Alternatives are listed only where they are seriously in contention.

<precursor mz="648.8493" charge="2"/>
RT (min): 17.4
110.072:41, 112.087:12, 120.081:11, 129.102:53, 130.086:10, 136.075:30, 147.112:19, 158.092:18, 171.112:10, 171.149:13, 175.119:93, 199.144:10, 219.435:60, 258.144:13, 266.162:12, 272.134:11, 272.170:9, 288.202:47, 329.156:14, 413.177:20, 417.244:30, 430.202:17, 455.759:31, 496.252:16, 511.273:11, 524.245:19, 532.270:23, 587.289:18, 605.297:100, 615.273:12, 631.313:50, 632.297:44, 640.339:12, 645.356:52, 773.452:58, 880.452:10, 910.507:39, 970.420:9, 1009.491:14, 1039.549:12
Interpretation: SGLEHKIDELR
Estimated confidence: firm, 99%
PTMs: none | Chemical formula: C55H93N17O19 | Matched intensity: 53% | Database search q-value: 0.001
Fragment assignments:
mz,ion
175.12,y1
288.20,y2
417.24,y3
532.27,y4
645.36,y5
773.45,y6
910.51,y7
455.76,y7++
1039.55,y8
258.14,b3
524.25,b5
880.45,b8
1009.49,b9
158.09,y1-NH3
511.27,y8-H2O++
496.25,a5
640.34,prec-NH3++
171.11,GL internal
266.16,HK internal
110.07,imm H
112.09,imm R-NH3

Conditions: The digest was prepared with trypsin.